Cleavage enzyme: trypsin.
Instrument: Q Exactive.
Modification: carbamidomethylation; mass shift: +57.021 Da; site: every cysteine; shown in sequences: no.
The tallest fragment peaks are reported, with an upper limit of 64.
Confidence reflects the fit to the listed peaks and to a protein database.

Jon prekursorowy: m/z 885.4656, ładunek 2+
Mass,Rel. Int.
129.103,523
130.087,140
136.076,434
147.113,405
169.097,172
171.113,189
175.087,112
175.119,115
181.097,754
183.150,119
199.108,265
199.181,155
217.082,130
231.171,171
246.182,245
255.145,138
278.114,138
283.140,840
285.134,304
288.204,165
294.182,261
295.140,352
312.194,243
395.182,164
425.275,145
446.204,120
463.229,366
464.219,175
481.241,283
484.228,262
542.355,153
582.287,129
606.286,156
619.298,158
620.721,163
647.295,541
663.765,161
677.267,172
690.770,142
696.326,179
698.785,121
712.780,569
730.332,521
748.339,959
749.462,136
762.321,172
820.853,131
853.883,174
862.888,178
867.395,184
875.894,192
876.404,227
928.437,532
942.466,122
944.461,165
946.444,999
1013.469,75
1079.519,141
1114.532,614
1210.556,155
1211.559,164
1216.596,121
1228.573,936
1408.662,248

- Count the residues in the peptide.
  Number of residues: 16.

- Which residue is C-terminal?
  V, that is, valine.

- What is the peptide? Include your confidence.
  HFQAYTPTPANPTILV
Confidence: near certain
Could also be: none in contention

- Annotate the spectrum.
  136.076 imm Y, 169.097 internal PA, 171.113 internal TP-CO, 181.097 internal TP-H2O, 199.108 internal TP, 231.171 y2, 283.140 internal PAN, 285.134 b2, 294.182 internal PTI-H2O, 312.194 internal PTI, 395.182 b3-H2O, 425.275 internal PTIL, 481.241 internal PTPAN, 484.228 b4, 542.355 y5, 619.298 a5, 647.295 b5, 730.332 b6-H2O, 748.339 b6, 928.437 b8-H2O, 946.444 b8, 1114.532 b10, 1210.556 b11-H2O, 1211.559 b11-NH3, 1228.573 b11, 1408.662 b13-H2O